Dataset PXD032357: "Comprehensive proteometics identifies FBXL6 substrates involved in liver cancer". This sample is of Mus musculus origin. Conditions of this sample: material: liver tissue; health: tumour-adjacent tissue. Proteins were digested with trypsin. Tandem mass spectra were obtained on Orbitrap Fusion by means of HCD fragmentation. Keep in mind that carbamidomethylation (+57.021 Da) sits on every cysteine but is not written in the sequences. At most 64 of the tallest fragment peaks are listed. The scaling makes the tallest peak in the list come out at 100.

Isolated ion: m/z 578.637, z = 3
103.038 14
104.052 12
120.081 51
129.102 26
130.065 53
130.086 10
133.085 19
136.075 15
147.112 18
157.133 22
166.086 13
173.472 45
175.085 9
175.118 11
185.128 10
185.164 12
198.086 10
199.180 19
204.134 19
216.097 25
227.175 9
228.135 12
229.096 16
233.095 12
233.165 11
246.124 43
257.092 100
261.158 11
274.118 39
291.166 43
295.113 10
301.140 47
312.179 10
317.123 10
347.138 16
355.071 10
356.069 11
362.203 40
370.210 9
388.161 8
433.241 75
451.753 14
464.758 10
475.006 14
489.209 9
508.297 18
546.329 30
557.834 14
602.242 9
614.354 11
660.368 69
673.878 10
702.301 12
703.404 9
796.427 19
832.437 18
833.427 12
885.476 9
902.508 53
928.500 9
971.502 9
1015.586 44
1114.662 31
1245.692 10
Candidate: AW[+15.9949]NTMVLK[+114.0429]NIAASGK (0.99)
Mods: oxidation on W2 and a diglycine remnant of ubiquitin on K8
Elemental formula: C75H124N22O23S
Intensity explained: 57%
Cleavages seen: 13 of 14
Species: Mus musculus
Measured neutral mass: 1732.889 Da
Peak labels:
  147.112 y1+
  204.134 y2+
  291.166 y3+
  362.203 y4+
  433.241 y5+
  546.329 y6+
  660.368 y7+
  902.508 y8+
  451.753 y8++
  1015.586 y9+
  508.297 y9++
  1114.662 y10+
  557.834 y10++
  1245.692 y11+
  673.878 y12++
  274.118 b2+
  388.161 b3+
  489.209 b4+
  129.102 y1-H2O+
  130.086 y1-NH3+
  885.476 y8-NH3+
  614.354 y11-H2O++
  602.242 b5-H2O+
  702.301 b6-NH3+
  246.124 a2+
  157.133 internal IA-CO
  185.128 internal IA
  198.086 internal NT-H2O
  216.097 internal NT
  228.135 internal NI
  233.095 internal TM
  317.123 internal W[+15.9949]N
  347.138 internal NTM
  370.210 internal NIAA
  104.052 imm. M